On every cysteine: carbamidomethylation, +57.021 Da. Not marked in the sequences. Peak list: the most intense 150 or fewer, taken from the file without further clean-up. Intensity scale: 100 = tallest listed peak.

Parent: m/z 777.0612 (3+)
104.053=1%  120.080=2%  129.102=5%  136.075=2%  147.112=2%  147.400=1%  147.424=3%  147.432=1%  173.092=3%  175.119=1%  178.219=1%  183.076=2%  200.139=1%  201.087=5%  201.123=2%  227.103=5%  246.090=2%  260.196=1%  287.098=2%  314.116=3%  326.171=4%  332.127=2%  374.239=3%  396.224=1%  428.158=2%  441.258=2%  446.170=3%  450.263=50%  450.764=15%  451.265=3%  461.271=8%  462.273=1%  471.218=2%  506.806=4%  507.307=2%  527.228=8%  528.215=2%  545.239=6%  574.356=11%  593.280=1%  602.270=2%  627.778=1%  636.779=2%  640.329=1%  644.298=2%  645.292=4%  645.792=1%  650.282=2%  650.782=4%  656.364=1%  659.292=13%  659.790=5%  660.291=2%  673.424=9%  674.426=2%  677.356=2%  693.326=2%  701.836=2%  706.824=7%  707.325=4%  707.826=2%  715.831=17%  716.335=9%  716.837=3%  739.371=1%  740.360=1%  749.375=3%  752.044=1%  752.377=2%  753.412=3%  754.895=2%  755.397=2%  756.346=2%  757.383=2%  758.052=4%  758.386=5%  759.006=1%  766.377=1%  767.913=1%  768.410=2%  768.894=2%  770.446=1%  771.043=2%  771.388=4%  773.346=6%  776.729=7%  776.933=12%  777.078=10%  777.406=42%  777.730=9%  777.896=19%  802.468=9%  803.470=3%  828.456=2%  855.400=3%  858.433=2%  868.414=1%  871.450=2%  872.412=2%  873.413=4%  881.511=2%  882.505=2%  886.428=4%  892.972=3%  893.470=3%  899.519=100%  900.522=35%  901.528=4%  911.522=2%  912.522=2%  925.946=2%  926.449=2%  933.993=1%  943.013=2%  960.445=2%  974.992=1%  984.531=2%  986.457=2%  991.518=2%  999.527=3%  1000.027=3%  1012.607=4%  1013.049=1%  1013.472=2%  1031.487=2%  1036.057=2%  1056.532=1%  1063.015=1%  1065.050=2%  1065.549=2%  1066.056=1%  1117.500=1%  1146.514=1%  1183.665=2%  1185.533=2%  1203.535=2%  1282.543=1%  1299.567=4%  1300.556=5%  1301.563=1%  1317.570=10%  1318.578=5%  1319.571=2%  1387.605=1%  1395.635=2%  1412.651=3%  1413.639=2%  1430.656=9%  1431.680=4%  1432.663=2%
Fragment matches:
y1 147.112
y2 260.196
y3 374.239
y4 461.271
y5 574.356
y6 673.424
y7 802.468
y8 899.519
y8^2+ 450.263
y9 1012.607
y9^2+ 506.806
y11 1183.665
y16^2+ 828.456
y17^2+ 892.972
y19^2+ 999.527
y20^2+ 1065.050
b2 201.087
b3 332.127
b4 446.170
b5 545.239
b8 873.413
b9 960.445
b10 1031.487
b11 1146.514
b12 1203.535
b12^2+ 602.270
b13 1317.570
b13^2+ 659.292
b14 1430.656
b14^2+ 715.831
y1-18 129.102
y8-18 881.511
y8-18^2+ 441.258
y15-18^2+ 755.397
y18-17^2+ 933.993
y20-17^2+ 1056.532
b2-18 183.076
b3-18 314.116
b4-18 428.158
b5-18 527.228
b5-17 528.215
b8-18 855.400
b10-18 1013.472
b13-18 1299.567
b13-17 1300.556
b13-18^2+ 650.282
b13-17^2+ 650.782
b14-18 1412.651
b14-18^2+ 706.824
b18-18^2+ 925.946
b18-17^2+ 926.449
a2 173.092
precursor-17^3+ 771.388
int KA 200.139
int IS 201.123
int PE 227.103
int MN 246.090
int DGN 287.098
int PEV 326.171
int PEVISN 640.329
M immonium 104.053
y8^2+ isotope 450.764
y8^2+ 2nd isotope 451.265
y4 isotope 462.273
y9^2+ isotope 507.307
b13^2+ isotope 659.790
b13^2+ 2nd isotope 660.291
y6 isotope 674.426
b14-18^2+ isotope 707.325
b14-18^2+ 2nd isotope 707.826
b14^2+ isotope 716.335
b14^2+ 2nd isotope 716.837
y7 isotope 803.470
y17^2+ isotope 893.470
y8 isotope 900.522
y8 2nd isotope 901.528
y19^2+ isotope 1000.027
y20^2+ isotope 1065.549
y20^2+ 2nd isotope 1066.056
b13-17 isotope 1301.563
b13 isotope 1318.578
b13 2nd isotope 1319.571
Putative peptide: EAMNVEKASADGNLPEVISNIK
ID confidence: 99%
PTMs: none
Share of listed intensity explained: 69%
Backbone bonds with an ion: 19 of 21
Measured neutral mass: 2328.162 Da
Residues the ladder does not order: E1-A2, K7-A8

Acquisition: Sample details: run type: standard. The experiment used HCD for fragmentation. Origin: chemical peptide synthesis.